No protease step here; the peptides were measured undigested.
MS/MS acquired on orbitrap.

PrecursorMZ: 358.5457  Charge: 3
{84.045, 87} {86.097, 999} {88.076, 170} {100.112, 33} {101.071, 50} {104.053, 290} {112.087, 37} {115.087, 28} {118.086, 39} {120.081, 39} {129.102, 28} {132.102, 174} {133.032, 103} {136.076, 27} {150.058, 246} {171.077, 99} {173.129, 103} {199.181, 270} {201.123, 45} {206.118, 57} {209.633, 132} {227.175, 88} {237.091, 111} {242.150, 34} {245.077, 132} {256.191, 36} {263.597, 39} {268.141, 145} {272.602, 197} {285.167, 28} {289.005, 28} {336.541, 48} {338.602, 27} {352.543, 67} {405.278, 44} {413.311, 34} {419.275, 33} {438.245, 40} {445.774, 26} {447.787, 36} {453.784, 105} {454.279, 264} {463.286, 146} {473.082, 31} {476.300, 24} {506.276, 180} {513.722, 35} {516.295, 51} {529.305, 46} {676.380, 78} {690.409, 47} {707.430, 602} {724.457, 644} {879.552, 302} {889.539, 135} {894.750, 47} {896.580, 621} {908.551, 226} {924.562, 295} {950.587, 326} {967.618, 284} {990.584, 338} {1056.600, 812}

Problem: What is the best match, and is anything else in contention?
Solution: QRLGIRISM (confident, 99%)

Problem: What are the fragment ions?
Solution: imm Q-NH3 84.045, imm L/I 86.097, a1 101.071, imm M 104.053, imm R-NH3 112.087, y1 150.058, IS-CO internal 173.129, IS internal 201.123, y2 237.091, b2-NH3 268.141, b2 285.167, prec-H2O^3+ 352.543, b7^2+ 419.275, b4-NH3 438.245, b8-H2O^2+ 453.784, b8-NH3^2+ 454.279, y4 506.276, y6 676.380, b6-NH3 707.430, b6 724.457

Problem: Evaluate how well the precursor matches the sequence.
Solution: A theoretical m/z of 358.5465 puts the error at -2.1 ppm.

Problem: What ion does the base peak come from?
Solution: The peak at m/z 86.097 belongs to imm L/I, i.e. the immonium ion of leucine or isoleucine.

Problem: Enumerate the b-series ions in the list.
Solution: b2, b6 and b7.